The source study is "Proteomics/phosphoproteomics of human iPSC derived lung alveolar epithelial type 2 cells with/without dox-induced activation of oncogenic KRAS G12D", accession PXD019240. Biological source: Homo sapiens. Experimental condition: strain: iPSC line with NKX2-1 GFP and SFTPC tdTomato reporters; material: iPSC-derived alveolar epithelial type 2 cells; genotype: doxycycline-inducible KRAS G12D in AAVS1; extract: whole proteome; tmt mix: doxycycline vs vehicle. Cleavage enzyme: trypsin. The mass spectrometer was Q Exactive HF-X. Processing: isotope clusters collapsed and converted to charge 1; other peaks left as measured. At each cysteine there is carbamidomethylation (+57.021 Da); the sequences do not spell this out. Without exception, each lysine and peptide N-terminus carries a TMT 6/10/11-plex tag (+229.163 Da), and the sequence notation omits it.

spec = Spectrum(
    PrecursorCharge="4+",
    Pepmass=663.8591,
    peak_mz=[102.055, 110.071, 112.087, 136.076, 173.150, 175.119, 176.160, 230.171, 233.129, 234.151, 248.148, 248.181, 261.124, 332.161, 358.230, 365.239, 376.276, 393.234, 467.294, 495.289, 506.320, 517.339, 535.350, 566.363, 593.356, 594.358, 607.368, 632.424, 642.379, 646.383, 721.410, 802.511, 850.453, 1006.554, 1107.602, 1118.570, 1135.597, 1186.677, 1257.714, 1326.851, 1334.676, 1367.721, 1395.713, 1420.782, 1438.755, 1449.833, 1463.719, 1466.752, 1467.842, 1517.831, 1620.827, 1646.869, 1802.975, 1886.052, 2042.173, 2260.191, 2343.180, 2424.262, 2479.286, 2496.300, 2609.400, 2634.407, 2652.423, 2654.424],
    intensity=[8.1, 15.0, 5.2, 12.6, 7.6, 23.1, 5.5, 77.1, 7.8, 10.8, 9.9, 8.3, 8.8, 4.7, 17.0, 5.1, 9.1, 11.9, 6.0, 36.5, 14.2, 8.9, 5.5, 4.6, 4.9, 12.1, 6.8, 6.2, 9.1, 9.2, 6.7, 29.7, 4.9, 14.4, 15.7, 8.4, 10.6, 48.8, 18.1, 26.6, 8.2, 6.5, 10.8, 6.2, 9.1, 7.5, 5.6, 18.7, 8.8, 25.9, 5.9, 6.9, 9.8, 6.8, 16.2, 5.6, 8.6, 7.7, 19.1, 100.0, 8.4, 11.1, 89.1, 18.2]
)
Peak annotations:
175.119: y1
802.511: y5
1186.677: y9
1257.714: y10
1420.782: y11
1517.831: y12
1646.869: y13
1802.975: y14
2260.191: y18
393.234: b1
506.320: b2
607.368: b3
721.410: b4
850.453: b5
1006.554: b6
1135.597: b7
1395.713: b9
1466.752: b10
1620.827: b12
1118.570: b7-NH3
365.239: a1
1107.602: a7
1367.721: a9
1438.755: a10
2652.423: prec
332.161: PYA internal
102.055: E immonium
112.087: R-NH3 immonium
136.076: Y immonium
230.171: tag ion
Possible peptides:
* YLTNEREPYAPGTEGNVKR	very high, 99%
Calculated mass: 2651.4073 Da | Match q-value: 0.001 | Taxon: Homo sapiens | Neutral mass: 2651.407 Da | Residues whose order the peaks leave open: P11-G12, T13-E14, G15-K18